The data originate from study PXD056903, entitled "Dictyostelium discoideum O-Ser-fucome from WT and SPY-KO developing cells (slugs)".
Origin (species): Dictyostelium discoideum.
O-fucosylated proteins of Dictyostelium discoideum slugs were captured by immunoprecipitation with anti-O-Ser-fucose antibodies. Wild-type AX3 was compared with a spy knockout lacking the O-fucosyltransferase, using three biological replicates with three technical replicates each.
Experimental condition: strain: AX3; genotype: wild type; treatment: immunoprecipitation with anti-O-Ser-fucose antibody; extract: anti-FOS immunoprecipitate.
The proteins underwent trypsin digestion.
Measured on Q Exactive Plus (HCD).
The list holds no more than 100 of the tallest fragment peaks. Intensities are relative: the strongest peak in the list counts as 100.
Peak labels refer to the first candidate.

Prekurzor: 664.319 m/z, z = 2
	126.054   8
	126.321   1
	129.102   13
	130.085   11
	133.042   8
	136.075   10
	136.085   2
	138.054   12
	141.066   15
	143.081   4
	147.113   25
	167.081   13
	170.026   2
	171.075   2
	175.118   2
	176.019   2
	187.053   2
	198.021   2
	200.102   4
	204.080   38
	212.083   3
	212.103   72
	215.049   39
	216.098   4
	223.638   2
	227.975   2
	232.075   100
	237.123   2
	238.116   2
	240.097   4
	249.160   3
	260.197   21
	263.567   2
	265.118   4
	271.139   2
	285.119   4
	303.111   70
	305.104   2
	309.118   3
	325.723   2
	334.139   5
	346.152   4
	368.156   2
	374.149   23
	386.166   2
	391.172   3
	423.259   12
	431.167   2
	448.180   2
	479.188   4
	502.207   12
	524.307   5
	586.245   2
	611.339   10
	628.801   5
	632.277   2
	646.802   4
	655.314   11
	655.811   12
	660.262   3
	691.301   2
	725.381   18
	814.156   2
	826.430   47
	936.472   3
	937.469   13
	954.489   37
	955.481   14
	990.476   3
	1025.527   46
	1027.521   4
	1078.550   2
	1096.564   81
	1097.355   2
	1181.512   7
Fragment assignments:
y1 +K: 147.113
y2 +L: 260.197
y3 +Y: 423.259
y4 +T: 524.307
y5 +S: 611.339
y6 +N: 725.381
y7 +T: 826.430
y8 +Q: 954.489
y9 +A: 1025.527
y10 +A: 1096.564
y11(2+) +C[Carbamidomethyl]: 628.801
b2 +AC[Carbamidomethyl]: 232.075
b3 +A: 303.111
b4 +A: 374.149
b5 +Q: 502.207
y1-H2O: 129.102
y1-NH3: 130.085
y8-H2O: 936.472
y8-NH3: 937.469
y10-H2O: 1078.550
a2: 204.080
a4: 346.152
parent-H2O(2+): 655.314
parent-NH3(2+): 655.811
internal AA: 143.081
internal AQ: 200.102
internal TN: 216.098
internal TY-CO: 237.123
internal TY: 265.118
internal AAQ: 271.139
immonium C(cam): 133.042
immonium Y: 136.075
Suggested sequence: AC[Carbamidomethyl]AAQTNSTYLK
Estimated confidence: confident
Bonds covered: 11 of 11
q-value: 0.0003
Protein match: 26S proteasome regulatory subunit 6A homolog (psmC3, Q54PN7)
Location: 221-232
Organism: Dictyostelium discoideum
Precursor neutral mass: 1326.623 Da
Order not shown by the fragments: none